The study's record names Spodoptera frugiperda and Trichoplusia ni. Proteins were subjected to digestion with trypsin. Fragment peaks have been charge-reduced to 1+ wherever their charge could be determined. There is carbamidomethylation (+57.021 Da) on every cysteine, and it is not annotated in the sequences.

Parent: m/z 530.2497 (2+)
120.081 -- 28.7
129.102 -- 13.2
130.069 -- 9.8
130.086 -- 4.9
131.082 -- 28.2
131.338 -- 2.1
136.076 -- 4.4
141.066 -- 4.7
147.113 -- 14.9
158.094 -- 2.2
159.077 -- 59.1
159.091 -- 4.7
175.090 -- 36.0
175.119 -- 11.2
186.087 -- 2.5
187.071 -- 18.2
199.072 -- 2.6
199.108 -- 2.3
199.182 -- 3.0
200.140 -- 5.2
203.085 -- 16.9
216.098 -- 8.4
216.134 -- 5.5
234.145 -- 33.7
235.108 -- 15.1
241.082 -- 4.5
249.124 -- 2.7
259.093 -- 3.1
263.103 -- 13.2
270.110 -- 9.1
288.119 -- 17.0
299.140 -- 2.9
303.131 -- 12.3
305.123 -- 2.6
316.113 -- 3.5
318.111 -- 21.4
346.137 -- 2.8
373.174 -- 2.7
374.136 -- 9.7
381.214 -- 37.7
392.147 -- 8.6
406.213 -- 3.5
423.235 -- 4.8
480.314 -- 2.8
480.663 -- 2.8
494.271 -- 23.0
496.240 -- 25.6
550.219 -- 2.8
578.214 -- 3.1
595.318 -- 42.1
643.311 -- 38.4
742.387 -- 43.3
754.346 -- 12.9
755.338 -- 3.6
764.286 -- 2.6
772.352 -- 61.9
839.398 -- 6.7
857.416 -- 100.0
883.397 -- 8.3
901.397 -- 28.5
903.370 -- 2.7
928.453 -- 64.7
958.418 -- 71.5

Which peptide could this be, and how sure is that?
- MADFTATFR	very high, 99%

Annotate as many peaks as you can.
175.119: y1; 423.235: y3; 494.271: y4; 595.318: y5; 742.387: y6; 857.416: y7; 928.453: y8; 203.085: b2; 318.111: b3; 158.094: y1-NH3; 406.213: y3-NH3; 839.398: y7-H2O; 175.090: a2; 120.081: imm(F)

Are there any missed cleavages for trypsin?
There are none.

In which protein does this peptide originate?
Selenoprotein O (LOC118275109, A0A9R0DTZ6, Spodoptera frugiperda), residues 418 to 426 (not unique: other genes encoding it, 2).